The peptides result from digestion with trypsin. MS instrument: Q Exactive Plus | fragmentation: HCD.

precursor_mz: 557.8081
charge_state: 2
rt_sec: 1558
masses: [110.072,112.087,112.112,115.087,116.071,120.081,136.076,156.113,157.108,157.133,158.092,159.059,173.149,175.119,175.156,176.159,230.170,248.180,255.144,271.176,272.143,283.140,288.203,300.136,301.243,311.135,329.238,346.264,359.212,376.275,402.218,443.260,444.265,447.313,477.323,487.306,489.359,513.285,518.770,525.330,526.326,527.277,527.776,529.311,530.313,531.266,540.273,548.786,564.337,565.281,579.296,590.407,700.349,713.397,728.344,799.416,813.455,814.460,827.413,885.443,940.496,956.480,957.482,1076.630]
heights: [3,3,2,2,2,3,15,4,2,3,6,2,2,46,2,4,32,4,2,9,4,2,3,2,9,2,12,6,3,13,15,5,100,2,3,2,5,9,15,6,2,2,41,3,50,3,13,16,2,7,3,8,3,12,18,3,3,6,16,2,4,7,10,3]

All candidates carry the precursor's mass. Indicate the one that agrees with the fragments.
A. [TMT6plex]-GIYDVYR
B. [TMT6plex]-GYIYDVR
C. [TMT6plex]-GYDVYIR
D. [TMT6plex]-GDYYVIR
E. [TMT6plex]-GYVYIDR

[TMT6plex]-GDYYVIR, choice D.

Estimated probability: 0.98
Annotation: 175.12 (y1), 230.17 (tag ion), 728.34 (b4), 827.41 (b5), 136.08 (immonium Y), 402.22 (b2), 713.40 (y5), 271.18 (y2-NH3), 565.28 (b3), 158.09 (y1-NH3), 940.50 (b6), 112.09 (immonium R-NH3), 799.42 (a5), 288.20 (y2), 700.35 (a4), 157.11 (y1-H2O)